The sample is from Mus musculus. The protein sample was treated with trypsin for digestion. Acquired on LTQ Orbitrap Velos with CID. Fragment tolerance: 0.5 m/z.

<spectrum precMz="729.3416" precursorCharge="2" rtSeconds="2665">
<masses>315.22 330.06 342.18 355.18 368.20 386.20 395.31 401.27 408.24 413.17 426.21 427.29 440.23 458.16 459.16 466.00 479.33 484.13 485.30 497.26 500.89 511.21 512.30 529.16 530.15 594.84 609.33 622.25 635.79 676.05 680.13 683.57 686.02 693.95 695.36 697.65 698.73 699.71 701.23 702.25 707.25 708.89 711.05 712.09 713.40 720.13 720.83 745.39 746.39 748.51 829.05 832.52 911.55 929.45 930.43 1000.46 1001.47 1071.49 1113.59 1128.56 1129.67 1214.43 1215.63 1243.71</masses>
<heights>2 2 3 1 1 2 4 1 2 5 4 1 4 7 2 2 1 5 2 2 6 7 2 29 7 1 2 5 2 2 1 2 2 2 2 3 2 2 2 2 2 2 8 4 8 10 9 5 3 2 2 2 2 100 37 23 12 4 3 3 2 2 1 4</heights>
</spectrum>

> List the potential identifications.
AE[+14.0157]DGAAPSPSSETPK - 0.90

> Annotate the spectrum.
m/z 745.39: y7
m/z 929.45: y9
m/z 1000.46: y10
m/z 500.89: y10^2+
m/z 1071.49: y11
m/z 1128.56: y12
m/z 1243.71: y13
m/z 622.25: y13^2+
m/z 458.16: b5
m/z 529.16: b6
m/z 713.40: b8
m/z 1113.59: b12
m/z 1214.43: b13
m/z 440.23: b5-18
m/z 511.21: b6-18
m/z 720.13: prec-18^2+
m/z 459.16: b5 13C
m/z 512.30: b6-18 13C
m/z 530.15: b6 13C
m/z 930.43: y9 13C
m/z 1001.47: y10 13C
m/z 1129.67: y12 13C

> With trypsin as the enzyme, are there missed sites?
There are none.

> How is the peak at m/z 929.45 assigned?
m/z 929.45 corresponds to y9, i.e. the last 9 residues (PSPSSETPK), charge 1+.

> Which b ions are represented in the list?
b5, b6, b8, b12 and b13.